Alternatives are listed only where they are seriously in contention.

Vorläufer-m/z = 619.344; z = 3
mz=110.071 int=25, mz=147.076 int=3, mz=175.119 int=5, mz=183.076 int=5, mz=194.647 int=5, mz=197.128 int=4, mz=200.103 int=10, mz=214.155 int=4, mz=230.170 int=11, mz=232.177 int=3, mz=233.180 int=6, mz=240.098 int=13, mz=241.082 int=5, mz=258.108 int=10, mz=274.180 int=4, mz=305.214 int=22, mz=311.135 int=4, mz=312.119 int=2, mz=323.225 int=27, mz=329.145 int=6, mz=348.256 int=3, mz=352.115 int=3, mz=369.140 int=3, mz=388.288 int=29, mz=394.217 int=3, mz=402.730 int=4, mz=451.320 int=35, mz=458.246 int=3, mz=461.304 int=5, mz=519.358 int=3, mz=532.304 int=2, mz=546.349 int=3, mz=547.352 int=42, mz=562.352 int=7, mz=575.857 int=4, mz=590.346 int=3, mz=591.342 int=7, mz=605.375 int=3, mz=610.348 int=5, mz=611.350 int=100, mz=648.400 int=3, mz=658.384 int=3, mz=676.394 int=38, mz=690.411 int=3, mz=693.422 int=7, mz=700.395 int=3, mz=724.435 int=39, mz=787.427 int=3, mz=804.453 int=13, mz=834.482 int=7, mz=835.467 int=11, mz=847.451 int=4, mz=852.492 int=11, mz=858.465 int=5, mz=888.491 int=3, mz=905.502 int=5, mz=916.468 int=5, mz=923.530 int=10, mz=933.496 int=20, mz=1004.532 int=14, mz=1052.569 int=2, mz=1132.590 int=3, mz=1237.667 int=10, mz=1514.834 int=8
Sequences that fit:
1. NK(+304.21)EQEAQIC(+57.02)K(+304.21): 0.99
Chemical formula: C66[13C]14H136N18[15N]4O25S; Calculated mass: 1855.0119 Da; Matched intensity: 68%; Bonds covered: 8 of 9; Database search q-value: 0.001; Precursor neutral mass: 1855.010 Da; Residues the ladder does not order: N1-K2
Matched peaks:
451.320  y1
611.350  y2
724.435  y3
852.492  y4
923.530  y5
1052.569  y6
547.352  b2
274.180  b2++
676.394  b3
804.453  b4
402.730  b4++
933.496  b5
1004.532  b6
1132.590  b7
834.482  y4-H2O
835.467  y4-NH3
658.384  b3-H2O
787.427  b4-NH3
394.217  b4-NH3++
916.468  b5-NH3
458.246  b5-H2O++
519.358  a2
648.400  a3
905.502  a5
200.103  int AQ
240.098  int EQ-H2O
258.108  int EQ
311.135  int QEA-H2O
329.145  int QEA
562.352  int K(+304.21)E
690.411  int K(+304.21)EQ
305.214  tag ion

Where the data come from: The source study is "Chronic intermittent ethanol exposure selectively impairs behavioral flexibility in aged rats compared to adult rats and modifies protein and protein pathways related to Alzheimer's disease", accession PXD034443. Sample source (organism): Rattus norvegicus. Recorded for this sample: material: hippocampus; time: aged (70 weeks old at start); tmt mix: ethanol gavage and water gavage rats; fraction: 18. Proteins were digested with trypsin. Instrument = Q Exactive HF.